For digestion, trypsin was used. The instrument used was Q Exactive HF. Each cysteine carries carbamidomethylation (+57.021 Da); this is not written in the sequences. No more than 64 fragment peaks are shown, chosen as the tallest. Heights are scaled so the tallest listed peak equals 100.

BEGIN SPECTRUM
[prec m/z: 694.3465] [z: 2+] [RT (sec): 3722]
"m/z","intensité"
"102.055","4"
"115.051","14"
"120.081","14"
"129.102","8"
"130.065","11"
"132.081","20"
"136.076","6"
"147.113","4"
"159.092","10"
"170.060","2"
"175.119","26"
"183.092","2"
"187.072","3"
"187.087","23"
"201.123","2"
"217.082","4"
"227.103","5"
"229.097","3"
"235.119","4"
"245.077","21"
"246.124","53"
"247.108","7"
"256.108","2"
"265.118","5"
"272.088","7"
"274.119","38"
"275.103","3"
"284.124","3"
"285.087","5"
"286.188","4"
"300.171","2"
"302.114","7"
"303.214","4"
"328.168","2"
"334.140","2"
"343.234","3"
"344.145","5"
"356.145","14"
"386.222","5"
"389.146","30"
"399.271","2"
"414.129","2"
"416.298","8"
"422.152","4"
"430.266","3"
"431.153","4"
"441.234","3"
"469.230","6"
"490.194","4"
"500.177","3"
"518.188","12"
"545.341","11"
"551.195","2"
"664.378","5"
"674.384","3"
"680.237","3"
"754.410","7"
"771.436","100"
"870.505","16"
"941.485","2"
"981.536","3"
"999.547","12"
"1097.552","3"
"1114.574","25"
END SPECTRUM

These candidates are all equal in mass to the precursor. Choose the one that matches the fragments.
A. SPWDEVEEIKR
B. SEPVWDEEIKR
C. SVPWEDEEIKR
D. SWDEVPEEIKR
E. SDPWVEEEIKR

Candidate D: SWDEVPEEIKR. Totals of matched b and y ions: 5 for A, 6 for B, 5 for C, 13 for D and 5 for E.

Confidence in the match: confident
Peak labels:
m/z 771.44: y6
m/z 246.12: a2
m/z 274.12: b2
m/z 389.15: b3
m/z 175.12: y1
m/z 1114.57: y9
m/z 245.08: internal DE
m/z 870.51: y7
m/z 356.15: internal PEE
m/z 999.55: y8
m/z 518.19: b4
m/z 545.34: y4
m/z 159.09: immonium W
m/z 416.30: y3
m/z 302.11: internal WD
m/z 754.41: y6-NH3
m/z 469.23: internal PEEI
m/z 344.15: internal DEV
m/z 227.10: internal PE
m/z 386.22: y6^2+
m/z 490.19: a4
m/z 217.08: internal DE-CO
m/z 102.06: immonium E
m/z 286.19: y2-NH3
m/z 303.21: y2
m/z 431.15: internal WDE
m/z 500.18: b4-H2O
m/z 674.38: y5
m/z 981.54: y8-H2O
m/z 1097.55: y9-NH3
m/z 256.11: b2-H2O
m/z 399.27: y3-NH3
Another precursor seems to contribute: EGFINYPHSPVK (2+, m/z 694.35): y1 147.11, b2 187.07, b3 334.14, y3 343.23, y4 430.27, y6 664.38, y8 941.49